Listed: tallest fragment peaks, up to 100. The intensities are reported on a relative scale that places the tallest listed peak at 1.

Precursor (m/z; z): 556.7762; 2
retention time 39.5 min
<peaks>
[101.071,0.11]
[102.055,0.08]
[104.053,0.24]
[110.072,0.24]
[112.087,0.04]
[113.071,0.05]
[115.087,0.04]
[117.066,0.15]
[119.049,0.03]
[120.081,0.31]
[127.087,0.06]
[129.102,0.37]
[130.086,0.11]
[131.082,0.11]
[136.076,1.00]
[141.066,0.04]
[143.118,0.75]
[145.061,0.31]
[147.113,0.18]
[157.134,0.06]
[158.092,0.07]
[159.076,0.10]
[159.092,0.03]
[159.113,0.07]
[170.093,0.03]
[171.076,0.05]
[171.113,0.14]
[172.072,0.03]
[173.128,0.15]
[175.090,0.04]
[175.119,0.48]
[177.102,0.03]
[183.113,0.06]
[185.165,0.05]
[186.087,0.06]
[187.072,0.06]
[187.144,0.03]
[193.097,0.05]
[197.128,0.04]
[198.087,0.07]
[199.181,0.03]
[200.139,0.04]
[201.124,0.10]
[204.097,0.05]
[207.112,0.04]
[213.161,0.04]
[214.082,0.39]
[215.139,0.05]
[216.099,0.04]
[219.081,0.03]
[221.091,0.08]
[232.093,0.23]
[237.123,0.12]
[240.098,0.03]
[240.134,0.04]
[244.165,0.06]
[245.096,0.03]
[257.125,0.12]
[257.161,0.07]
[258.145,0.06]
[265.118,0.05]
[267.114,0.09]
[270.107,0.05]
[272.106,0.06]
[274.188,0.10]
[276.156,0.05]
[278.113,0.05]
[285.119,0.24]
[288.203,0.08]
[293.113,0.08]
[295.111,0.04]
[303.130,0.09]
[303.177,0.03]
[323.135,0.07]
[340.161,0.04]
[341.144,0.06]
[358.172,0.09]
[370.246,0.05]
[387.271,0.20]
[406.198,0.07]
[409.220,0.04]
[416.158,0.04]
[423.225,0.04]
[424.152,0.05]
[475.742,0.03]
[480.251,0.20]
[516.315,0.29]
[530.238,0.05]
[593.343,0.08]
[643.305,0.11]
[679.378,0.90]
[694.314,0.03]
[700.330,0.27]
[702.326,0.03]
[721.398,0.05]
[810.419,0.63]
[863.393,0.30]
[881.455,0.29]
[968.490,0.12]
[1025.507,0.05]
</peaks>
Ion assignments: 102.06 immonium E | 104.05 immonium M | 112.09 immonium R-NH3 | 117.07 a2 | 131.08 internal-SA-CO | 136.08 immonium Y | 141.07 internal-SA-H2O | 145.06 b2 | 158.09 y1-NH3 | 159.08 internal-SA | 175.12 y1 | 185.17 internal-LV-CO | 198.09 internal-GSA-H2O | 204.10 a3 | 213.16 internal-LV | 214.08 b3-H2O | 216.10 internal-GSA | 232.09 b3 | 257.16 y2-NH3 | 265.12 internal-YE-CO | 267.11 internal-MY-CO | 274.19 y2 | 285.12 b4-H2O | 293.11 internal-YE | 295.11 internal-MY | 303.13 b4 | 370.25 y3-NH3 | 387.27 y3 | 406.20 internal-YEL | 416.16 b5-H2O | 424.15 internal-MYE | 475.74 y8-H2O 2+ | 516.32 y4 | 679.38 y5 | 810.42 y6 | 881.46 y7 | 968.49 y8 | 1025.51 y9
Rank 1: SGSAMYELVR (very high, 99%)
PTMs: none
Precursor error: +4.2 ppm
Matched intensity: 54%
Bonds covered: 9 of 9
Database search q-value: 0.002
Observed mass: 1111.538 Da
Peptide ends: one end was not made by the enzyme

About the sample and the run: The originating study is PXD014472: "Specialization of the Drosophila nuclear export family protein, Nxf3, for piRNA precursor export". Species sampled: Drosophila melanogaster. Experimental condition: strain: w1118; material: ovary; genotype: wild type (control); time: 3-5 days old; treatment: Nxf3 immunoprecipitation; extract: anti-Nxf3 immunoprecipitate, on-bead trypsin digest. Protein cleavage by trypsin. The mass spectrometer used was Q Exactive HF, with HCD as the fragmentation method.